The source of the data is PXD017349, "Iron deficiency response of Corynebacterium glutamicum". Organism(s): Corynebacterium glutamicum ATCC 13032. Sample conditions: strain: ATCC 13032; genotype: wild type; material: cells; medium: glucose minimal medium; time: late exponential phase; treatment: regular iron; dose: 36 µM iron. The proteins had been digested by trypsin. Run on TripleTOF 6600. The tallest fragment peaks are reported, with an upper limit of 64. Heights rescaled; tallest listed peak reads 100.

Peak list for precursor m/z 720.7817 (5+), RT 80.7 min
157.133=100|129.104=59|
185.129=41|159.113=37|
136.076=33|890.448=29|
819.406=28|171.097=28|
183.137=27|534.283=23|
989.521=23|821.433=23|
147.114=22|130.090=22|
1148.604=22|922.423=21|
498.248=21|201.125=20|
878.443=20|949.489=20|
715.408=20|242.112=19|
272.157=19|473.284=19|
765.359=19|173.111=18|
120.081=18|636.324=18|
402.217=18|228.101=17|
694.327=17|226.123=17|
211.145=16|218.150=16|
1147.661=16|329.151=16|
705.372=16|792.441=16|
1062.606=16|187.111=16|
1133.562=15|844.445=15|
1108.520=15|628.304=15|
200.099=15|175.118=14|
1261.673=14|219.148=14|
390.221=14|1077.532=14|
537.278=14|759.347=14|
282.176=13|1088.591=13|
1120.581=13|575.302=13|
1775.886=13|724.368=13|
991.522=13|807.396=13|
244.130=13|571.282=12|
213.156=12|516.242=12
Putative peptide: ALISVYDKTGLEDLAQALHRENVEIVSTGSTAAK, 0.60 or another sequence or form, 0.40
Ion assignments: 129.104 = y1-H2O | 136.076 = imm Y | 147.114 = y1 | 157.133 = a2 | 185.129 = b2 | 187.111 = y4-NH3^2 | 201.125 = y2-NH3 | 218.150 = y2 | 244.130 = internal TAA | 272.157 = y3-NH3 | 402.217 = y9-H2O^2 | 534.283 = y6 | 821.433 = y9